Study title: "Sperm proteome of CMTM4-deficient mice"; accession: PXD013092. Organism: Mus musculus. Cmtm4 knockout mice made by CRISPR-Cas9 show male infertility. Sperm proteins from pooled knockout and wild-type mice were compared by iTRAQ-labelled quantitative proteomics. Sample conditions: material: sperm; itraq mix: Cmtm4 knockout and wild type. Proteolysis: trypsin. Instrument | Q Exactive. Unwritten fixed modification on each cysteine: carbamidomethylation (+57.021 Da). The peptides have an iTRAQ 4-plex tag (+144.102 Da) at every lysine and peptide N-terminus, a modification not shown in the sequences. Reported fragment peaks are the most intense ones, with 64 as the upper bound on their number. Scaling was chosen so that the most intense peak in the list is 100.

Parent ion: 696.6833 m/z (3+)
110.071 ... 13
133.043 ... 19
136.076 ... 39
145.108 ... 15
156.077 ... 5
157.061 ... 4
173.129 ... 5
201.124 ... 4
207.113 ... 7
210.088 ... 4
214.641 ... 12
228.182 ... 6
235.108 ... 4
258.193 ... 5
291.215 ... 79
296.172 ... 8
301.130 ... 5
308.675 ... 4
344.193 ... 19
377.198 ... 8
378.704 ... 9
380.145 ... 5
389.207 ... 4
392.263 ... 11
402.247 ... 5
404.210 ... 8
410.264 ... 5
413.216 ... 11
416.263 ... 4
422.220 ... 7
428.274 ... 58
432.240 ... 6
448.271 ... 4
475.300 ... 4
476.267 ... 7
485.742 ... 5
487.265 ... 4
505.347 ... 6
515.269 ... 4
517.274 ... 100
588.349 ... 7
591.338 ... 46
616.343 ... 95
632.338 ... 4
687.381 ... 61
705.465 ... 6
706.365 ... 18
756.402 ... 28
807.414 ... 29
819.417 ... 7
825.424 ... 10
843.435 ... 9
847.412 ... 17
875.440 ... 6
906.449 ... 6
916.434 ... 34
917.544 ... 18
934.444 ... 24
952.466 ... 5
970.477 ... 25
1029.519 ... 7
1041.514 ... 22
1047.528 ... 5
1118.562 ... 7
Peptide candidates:
#1 LGSDVACSLAYTDYHK: confident
PTMs: only the fixed ones; Calculated monoisotopic mass: 2087.0237 Da; Intensity explained: 79%; Bonds covered: 14 of 15; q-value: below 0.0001; Taxon: Mus musculus; Observed mass: 2087.028 Da; Stretches of unproven order: G2-S3
Ions assigned: 291.215: y1; 428.274: y2; 214.641: y2++; 591.338: y3; 296.172: y3++; 706.365: y4; 807.414: y5; 404.210: y5++; 970.477: y6; 485.742: y6++; 1041.514: y7; 258.193: b1; 402.247: b3; 517.274: b4; 616.343: b5; 687.381: b6; 847.412: b7; 934.444: b8; 1047.528: b9; 1118.562: b10; 410.264: y2-H2O; 952.466: y6-H2O; 916.434: b8-H2O; 1029.519: b9-H2O; 588.349: a5; 819.417: a7; 906.449: a8; 173.129: int. SL-CO; 201.124: int. SL; 207.113: int. AY-CO; 235.108: int. AY; 301.130: int. YH; 380.145: int. YTD; 110.071: H immonium; 133.043: C(cam) immonium; 136.076: Y immonium; 145.108: cleaved tag